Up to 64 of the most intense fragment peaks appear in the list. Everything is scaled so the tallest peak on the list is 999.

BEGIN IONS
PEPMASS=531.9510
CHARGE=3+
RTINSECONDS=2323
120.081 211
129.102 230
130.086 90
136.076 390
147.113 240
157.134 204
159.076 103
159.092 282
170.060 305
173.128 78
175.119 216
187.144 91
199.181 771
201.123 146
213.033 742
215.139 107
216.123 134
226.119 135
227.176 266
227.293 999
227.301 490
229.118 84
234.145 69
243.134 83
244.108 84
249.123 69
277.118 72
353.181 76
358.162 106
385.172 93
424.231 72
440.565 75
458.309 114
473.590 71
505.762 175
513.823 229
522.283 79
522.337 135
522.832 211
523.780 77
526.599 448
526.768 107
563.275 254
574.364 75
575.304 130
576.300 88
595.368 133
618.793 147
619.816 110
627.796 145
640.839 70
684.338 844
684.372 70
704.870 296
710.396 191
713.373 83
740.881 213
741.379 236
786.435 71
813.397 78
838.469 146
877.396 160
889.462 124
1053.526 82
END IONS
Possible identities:
1. IILEDYHDHGLLR 99%
Chemical formula: C72H112N20O21; Error: +0.1 ppm; Intensity explained: 34%; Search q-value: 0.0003; From protein: Triggering receptor expressed on myeloid cells 1 (TREM1, Q9NP99); Protein positions: 85-97; Order not shown by the fragments: G10-L12
Matched peaks:
136.076  immonium Y
175.119  y1
199.181  a2
227.176  b2
358.162  LED internal
424.231  y7 2+
458.309  y4
505.762  y8 2+
563.275  y9 2+
595.368  y5
618.793  y10-H2O 2+
627.796  y10 2+
684.338  y11 2+
710.396  y6
740.881  y12 2+
741.379  y12 2+ M+1

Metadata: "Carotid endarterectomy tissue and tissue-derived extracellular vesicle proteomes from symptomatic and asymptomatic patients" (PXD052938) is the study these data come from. Sample source (organism): Homo sapiens. Carotid endarterectomy specimens from symptomatic and asymptomatic patients were dissected into the maximally diseased plaque zone and adjacent marginal zones. Extracellular vesicles were isolated from each region and profiled by label-free proteomics alongside a subset of intact tissues. The aim is to see how the plaque vesicle proteome differs by symptom status and tissue region. Cleaved with trypsin. The instrument was Orbitrap Exploris 480, and the fragmentation method was HCD.